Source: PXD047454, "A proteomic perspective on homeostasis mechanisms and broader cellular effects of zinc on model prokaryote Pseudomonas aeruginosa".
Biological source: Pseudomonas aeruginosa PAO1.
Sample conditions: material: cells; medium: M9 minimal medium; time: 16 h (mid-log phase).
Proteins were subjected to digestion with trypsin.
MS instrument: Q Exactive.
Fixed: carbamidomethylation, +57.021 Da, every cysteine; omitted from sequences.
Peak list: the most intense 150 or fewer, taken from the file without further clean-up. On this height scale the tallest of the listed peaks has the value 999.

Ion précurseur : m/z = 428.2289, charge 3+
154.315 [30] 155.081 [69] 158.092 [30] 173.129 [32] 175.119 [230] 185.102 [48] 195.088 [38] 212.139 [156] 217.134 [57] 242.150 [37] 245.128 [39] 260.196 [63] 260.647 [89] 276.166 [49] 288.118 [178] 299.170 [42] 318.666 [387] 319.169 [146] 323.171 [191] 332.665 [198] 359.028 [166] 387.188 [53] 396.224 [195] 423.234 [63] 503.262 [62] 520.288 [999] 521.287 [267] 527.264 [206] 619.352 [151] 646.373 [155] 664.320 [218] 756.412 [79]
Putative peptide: PGLQMHVPFTR
Assignment confidence: 99%
Modifications: none
Formula: C58H91N17O14S
Error: -0.3 ppm
Intensity explained: 65%
Species: Pseudomonas aeruginosa
Neutral mass: 1281.665 Da
Stretches of unproven order: P1-G2, L3-Q4
Assignments:
155.081 → b2
158.092 → y1-NH3
175.119 → y1
217.134 → int PF-CO
242.150 → int LQ
245.128 → int PF
260.647 → y4²⁺
276.166 → y2
299.170 → int GLQ
332.665 → b6²⁺
396.224 → b4
423.234 → y3
503.262 → y4-NH3
520.288 → y4
521.287 → y4+i
527.264 → b5
619.352 → y5
664.320 → b6
756.412 → y6